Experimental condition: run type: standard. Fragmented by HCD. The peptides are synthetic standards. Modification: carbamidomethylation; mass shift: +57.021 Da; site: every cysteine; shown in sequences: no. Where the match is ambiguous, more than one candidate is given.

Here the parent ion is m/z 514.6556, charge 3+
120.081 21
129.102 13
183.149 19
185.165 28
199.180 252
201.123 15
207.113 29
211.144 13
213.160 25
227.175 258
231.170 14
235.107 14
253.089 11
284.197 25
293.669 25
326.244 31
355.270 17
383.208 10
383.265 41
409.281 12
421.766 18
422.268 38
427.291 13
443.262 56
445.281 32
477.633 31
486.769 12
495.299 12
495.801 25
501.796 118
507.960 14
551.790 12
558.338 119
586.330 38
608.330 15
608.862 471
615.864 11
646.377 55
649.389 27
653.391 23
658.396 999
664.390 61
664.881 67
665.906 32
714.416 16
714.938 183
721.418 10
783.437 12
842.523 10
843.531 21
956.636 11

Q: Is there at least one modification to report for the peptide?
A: Modifications to report: none.

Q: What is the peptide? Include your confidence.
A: {"ILVTIFRIPSVAGR": "99%"}

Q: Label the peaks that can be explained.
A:
  658.396 y12 2+
  608.862 y11 2+
  227.175 b2
  199.180 a2
  714.938 y13 2+
  558.338 y10 2+
  501.796 y9 2+
  586.330 y6
  326.244 b3
  185.165 int LV-CO
  649.389 y12-H2O 2+
  293.669 y6 2+
  213.160 int LV
  120.081 imm F
  183.149 int IP-CO
  201.123 int VT
  427.291 b4
  211.144 int IP
  409.281 b4-H2O
  956.636 b8

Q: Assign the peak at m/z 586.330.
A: At m/z 586.330: y6, corresponding to the last 6 residues (PSVAGR), charge 1+.

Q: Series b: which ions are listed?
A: b2, b3, b4 and b8.

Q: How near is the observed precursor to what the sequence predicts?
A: The m/z should be 514.6557 in theory, so the error is -0.2 ppm.